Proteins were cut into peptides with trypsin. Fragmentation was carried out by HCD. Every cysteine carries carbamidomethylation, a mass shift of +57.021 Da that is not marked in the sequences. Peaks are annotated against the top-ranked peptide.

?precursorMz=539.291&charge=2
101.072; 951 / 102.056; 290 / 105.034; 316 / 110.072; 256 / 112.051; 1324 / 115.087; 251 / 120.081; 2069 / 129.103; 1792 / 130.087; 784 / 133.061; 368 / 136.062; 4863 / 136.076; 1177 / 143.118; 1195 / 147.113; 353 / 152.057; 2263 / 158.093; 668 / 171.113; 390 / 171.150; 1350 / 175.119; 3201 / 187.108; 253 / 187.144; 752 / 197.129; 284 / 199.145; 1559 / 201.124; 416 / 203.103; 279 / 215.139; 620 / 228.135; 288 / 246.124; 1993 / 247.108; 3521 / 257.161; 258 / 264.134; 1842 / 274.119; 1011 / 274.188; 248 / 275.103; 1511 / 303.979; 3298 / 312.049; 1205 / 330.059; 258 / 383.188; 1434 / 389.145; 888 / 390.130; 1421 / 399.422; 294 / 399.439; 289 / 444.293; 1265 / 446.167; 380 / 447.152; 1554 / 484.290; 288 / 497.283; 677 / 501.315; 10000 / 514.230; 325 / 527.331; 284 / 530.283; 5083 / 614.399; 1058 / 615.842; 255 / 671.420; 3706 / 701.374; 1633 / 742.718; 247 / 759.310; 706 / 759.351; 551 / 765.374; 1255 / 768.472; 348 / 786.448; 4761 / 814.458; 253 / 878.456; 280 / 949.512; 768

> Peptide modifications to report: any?
No, nothing to report.

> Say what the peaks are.
  175.119 y1
  274.188 y2
  444.293 y4
  501.315 y5
  614.399 y6
  671.420 y7
  786.448 y8
  949.512 y9
  158.093 y1-NH3
  257.161 y2-NH3
  484.290 y5-NH3
  274.119 b2-H2O
  275.103 b2-NH3
  389.145 b3-H2O
  390.130 b3-NH3
  446.167 b4-H2O
  447.152 b4-NH3
  101.072 a1
  264.134 a2
  530.283 prec-H2O^2+
  143.118 internal GI-CO
  171.113 internal GI
  228.135 internal GIG
  136.076 imm. Y

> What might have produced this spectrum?
1) QYDGIGGLVR (0.99)

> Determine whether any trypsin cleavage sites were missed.
Missed cleavages: none.

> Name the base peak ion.
It is y5 at m/z 501.315: the last 5 residues (GGLVR), charge 1+.

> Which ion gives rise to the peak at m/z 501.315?
At m/z 501.315 the ion is y5, which denotes the last 5 residues (GGLVR), charge 1+.

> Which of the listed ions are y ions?
y1, y2, y4, y5, y6, y7, y8 and y9.